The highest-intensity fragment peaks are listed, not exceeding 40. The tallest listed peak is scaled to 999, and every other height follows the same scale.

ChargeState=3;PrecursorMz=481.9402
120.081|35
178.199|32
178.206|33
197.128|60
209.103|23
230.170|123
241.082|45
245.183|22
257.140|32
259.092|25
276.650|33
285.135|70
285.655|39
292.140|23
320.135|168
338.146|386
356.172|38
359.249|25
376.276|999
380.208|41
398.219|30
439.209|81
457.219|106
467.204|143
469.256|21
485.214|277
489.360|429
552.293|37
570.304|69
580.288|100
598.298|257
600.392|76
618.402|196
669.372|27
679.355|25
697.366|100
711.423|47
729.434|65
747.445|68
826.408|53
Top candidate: EAHFLVEELK[TMT6plex] [99%]
PTMs: a TMT 6/10/11-plex tag on K10 | Monoisotopic mass: 1442.7972 Da | Mass error: +1.1 ppm | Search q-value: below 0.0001 | Species: Mus musculus | Measured neutral mass: 1442.799 Da | Order not shown by the fragments: E1-H3
Assignments: 120.08 -> immonium F | 209.10 -> internal AH | 230.17 -> tag ion | 241.08 -> internal EE-18 | 245.18 -> y2^2 | 257.14 -> internal HF-28 | 259.09 -> internal EE | 285.14 -> internal HF | 320.14 -> b3-18 | 338.15 -> b3 | 356.17 -> internal AHF | 359.25 -> y1-17 | 376.28 -> y1 | 398.22 -> internal HFL | 457.22 -> a4 | 467.20 -> b4-18 | 469.26 -> internal AHFL | 485.21 -> b4 | 489.36 -> y2 | 570.30 -> a5 | 580.29 -> b5-18 | 598.30 -> b5 | 600.39 -> y3-18 | 618.40 -> y3 | 669.37 -> a6 | 679.36 -> b6-18 | 697.37 -> b6 | 729.43 -> y4-18 | 747.45 -> y4 | 826.41 -> b7

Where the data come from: The analysed material came from Mus musculus. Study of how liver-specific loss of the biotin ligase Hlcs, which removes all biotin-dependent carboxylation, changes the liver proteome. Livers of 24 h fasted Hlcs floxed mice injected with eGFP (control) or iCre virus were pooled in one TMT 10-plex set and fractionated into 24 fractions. Proteolytic enzyme: trypsin. Run on Orbitrap Fusion Lumos, fragmented with HCD.